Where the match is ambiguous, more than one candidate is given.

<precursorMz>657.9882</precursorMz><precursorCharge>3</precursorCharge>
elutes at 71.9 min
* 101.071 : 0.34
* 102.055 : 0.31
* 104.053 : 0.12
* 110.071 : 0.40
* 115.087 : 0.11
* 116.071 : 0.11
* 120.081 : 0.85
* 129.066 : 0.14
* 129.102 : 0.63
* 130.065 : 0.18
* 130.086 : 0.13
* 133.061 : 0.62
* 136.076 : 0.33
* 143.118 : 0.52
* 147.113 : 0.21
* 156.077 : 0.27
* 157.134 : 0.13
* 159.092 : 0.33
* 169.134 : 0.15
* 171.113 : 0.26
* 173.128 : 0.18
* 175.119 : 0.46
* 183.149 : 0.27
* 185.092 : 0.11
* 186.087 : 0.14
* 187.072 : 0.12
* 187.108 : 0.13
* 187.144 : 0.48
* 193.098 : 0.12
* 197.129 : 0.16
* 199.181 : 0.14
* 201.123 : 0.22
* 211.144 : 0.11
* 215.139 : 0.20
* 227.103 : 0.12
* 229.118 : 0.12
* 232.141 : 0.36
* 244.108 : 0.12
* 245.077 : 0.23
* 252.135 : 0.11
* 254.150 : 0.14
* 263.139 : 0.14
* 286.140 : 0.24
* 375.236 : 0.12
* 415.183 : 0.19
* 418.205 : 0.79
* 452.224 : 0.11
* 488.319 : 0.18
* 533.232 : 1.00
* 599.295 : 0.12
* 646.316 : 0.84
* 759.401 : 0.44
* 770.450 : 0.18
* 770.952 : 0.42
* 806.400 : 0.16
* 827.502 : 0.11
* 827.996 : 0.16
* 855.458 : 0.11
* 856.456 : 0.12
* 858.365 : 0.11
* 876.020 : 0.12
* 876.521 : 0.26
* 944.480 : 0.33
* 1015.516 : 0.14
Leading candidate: GLDELGWDAAGQLIDGEGR
Estimated confidence: 99%
Theoretical neutral mass: 1970.9334 Da
Share of listed intensity explained: 40%
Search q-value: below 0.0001
Neutral mass: 1970.943 Da
Residues the ladder does not order: G1-L2, L5-A9, G11-Q12, G16-E17
Interpreted peaks:
- 175.119: y1 +R
- 232.141: y2 +G
- 418.205: y4 +GE
- 533.232: y5 +D
- 646.316: y6 +I
- 759.401: y7 +L
- 944.480: y9 +GQ
- 1015.516: y10 +A
- 171.113: b2 +GL
- 286.140: b3 +D
- 415.183: b4 +E
- 143.118: a2
- 101.071: imm(Q)
- 102.055: imm(E)
- 159.092: imm(W)

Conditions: Proteins were subjected to digestion with trypsin. Fragmentation: HCD.